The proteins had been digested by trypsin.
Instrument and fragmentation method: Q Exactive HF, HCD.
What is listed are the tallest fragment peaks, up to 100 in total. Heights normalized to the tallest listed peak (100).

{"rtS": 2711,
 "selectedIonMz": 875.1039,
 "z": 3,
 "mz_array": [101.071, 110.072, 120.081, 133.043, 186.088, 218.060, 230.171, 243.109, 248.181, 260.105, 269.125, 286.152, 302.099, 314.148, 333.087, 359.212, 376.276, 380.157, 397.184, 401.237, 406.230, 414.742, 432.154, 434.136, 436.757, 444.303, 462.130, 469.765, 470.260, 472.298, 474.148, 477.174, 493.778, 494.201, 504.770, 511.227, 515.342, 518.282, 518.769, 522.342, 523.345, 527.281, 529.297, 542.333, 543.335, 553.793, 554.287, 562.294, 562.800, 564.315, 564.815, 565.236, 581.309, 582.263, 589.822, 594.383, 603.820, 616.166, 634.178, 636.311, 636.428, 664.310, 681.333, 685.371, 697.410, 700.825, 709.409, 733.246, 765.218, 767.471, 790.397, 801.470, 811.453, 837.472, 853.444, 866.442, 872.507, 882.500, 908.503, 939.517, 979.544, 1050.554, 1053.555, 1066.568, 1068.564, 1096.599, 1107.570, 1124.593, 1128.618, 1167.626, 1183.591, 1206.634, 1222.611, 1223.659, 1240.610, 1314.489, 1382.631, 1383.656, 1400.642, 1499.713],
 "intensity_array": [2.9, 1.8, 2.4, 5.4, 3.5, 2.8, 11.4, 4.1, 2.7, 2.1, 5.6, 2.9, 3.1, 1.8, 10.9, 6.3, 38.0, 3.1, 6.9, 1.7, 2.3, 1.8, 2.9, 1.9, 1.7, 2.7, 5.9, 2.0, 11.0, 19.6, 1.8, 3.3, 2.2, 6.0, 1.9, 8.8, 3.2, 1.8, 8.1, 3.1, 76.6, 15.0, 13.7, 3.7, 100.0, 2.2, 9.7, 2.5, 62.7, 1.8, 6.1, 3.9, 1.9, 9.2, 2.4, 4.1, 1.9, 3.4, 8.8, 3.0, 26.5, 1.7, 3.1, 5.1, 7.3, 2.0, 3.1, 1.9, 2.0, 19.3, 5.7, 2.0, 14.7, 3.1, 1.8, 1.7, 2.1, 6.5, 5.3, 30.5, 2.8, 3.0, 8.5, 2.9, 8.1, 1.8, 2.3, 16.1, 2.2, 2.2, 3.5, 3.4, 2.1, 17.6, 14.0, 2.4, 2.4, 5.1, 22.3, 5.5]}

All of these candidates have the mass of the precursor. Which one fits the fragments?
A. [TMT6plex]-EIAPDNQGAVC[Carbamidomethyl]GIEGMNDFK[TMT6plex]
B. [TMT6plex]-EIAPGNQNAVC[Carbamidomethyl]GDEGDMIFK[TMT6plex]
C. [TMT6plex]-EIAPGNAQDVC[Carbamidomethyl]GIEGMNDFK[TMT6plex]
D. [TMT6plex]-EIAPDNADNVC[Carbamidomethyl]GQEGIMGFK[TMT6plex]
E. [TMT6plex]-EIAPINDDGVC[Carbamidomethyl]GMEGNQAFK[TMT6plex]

The answer is [TMT6plex]-EIAPGNQNAVC[Carbamidomethyl]GDEGDMIFK[TMT6plex], option B. Matched b and y ions per candidate: 5 for A, 21 for B, 8 for C, 5 for D and 6 for E.

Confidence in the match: very strong, 99%
Matched peaks:
ion	m/z
b3	543.335
y2	523.345
y1	376.276
b7	939.517
y3	636.428
y10	1400.642
b2	472.298
y4	767.471
b10	1223.659
b9	1124.593
b6	811.453
y9	1240.610
tag ion	230.171
y6(2+)	470.260
int. C[Carbamidomethyl]GD	333.087
int. PGNQNA	582.263
int. PGNQN	511.227
b8	1053.555
y7	1068.564
b5	697.410
int. PGNQ	397.184
y5	882.500
b1	359.212
int. C[Carbamidomethyl]GDE	462.130
int. PGN	269.125
y11	1499.713
imm C(cam)	133.043
int. NQ	243.109
y8	1183.591
int. NA	186.088
b10-NH3	1206.634
a3	515.342
int. GDE	302.099
y7-H2O	1050.554
imm Q	101.071
int. VC[Carbamidomethyl]GD	432.154
int. C[Carbamidomethyl]G	218.060
a2	444.303
imm F	120.081
y10-H2O	1382.631
b9-NH3	1107.570
int. VC[Carbamidomethyl]	260.105
y9-H2O	1222.611
y10(2+)	700.825
int. QNA	314.148
a9	1096.599